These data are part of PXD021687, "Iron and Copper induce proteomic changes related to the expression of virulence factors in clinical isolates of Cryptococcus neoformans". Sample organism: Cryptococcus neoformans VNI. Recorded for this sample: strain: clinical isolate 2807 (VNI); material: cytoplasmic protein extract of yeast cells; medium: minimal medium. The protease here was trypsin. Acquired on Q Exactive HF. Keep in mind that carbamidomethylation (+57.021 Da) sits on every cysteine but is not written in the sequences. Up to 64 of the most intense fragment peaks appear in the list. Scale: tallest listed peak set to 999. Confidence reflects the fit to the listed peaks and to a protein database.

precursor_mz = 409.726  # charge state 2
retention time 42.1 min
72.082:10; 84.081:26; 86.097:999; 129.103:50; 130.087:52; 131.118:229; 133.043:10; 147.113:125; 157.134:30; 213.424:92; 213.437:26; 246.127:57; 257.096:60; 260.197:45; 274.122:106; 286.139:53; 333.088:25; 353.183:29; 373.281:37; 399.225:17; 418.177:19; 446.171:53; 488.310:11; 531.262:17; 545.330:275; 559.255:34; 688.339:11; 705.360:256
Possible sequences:
* LCGDIIK (99%)
Matched intensity: 84%
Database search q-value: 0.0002
Taxon: Cryptococcus neoformans
Observed mass: 817.437 Da
Order not shown by the fragments: none
Assignments:
84.081  Imm-K-NH3
86.097  Imm-L/I
129.103  y1-H2O
130.087  y1-NH3
133.043  Imm-C(cam)
147.113  y1
246.127  a2
260.197  y2
274.122  b2
286.139  int GDI
333.088  int CGD
353.183  y6++
373.281  y3
399.225  int GDII
418.177  a4
446.171  b4
488.310  y4
531.262  a5
545.330  y5
559.255  b5
688.339  y6-NH3
705.360  y6